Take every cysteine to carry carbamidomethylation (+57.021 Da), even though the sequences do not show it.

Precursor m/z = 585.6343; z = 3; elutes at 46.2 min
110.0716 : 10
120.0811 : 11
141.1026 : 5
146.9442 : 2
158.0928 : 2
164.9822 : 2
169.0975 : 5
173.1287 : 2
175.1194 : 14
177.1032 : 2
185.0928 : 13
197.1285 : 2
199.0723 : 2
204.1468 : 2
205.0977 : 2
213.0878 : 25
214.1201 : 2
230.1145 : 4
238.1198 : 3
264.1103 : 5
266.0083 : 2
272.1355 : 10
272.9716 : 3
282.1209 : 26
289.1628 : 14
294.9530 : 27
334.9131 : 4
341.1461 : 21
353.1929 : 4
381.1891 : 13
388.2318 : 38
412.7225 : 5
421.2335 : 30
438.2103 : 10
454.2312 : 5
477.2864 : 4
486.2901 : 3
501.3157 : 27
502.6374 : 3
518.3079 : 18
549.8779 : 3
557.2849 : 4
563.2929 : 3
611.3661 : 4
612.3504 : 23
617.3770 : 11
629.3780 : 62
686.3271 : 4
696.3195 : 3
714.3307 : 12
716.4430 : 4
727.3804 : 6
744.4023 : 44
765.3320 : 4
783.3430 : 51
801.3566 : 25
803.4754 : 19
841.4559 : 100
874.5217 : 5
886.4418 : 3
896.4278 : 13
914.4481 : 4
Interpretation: SGHVGFESLPDQLVNR
Assignment confidence: 99%
Competing matches: none
Modifications: none | Formula: C76H119N23O25 | Observed mass: 1753.881 Da | Residues whose order the peaks leave open: S1-H3, F6-S8
What each peak is: 110.0716 = immonium H, 120.0811 = immonium F, 158.0928 = y1-NH3+, 175.1194 = y1+, 177.1032 = int GF-CO, 185.0928 = int PD-CO, 205.0977 = int GF, 213.0878 = int PD, 214.1201 = int VN, 264.1103 = b3-H2O+, 272.1355 = y2-NH3+, 282.1209 = b3+, 289.1628 = y2+, 341.1461 = int PDQ, 353.1929 = a4+, 381.1891 = b4+, 388.2318 = y3+, 412.7225 = y7-NH3++, 421.2335 = y7++, 438.2103 = b5+, 454.2312 = int LPDQ, 501.3157 = y4+, 612.3504 = y5-NH3+, 629.3780 = y5+, 696.3195 = b7-H2O+, 727.3804 = y6-NH3+, 744.4023 = y6+, 783.3430 = b8-H2O+, 801.3566 = b8+, 841.4559 = y7+, 886.4418 = a9+, 896.4278 = b9-H2O+, 914.4481 = b9+

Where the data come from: Biological source: Homo sapiens. Method used for fragmentation: HCD.